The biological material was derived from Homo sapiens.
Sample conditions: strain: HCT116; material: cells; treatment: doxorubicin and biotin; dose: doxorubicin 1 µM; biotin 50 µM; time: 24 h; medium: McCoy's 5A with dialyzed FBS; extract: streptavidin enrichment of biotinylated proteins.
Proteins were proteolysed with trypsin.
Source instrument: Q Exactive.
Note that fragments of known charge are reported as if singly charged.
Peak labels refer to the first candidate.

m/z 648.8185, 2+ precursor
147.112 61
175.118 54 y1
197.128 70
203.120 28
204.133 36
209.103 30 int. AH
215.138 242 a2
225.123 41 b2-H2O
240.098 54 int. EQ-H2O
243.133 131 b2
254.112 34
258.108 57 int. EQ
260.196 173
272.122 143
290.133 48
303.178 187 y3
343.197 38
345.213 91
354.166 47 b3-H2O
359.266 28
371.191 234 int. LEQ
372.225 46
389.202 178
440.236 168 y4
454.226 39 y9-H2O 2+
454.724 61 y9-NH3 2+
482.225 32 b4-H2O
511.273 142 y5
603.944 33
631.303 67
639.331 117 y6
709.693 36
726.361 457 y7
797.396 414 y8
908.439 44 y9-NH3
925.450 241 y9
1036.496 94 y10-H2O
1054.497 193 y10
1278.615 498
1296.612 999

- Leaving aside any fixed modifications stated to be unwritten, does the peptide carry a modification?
  No reportable modification.

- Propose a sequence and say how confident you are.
  ELEQASQAHGAR
Conf.: firm
Other contenders: n/a

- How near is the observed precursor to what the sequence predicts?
  The theoretical value, m/z 648.8182, yields a relative error of +0.5 ppm.

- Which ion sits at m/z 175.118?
  m/z 175.118 is due to y1, that is, the last residue (R), charge 1+.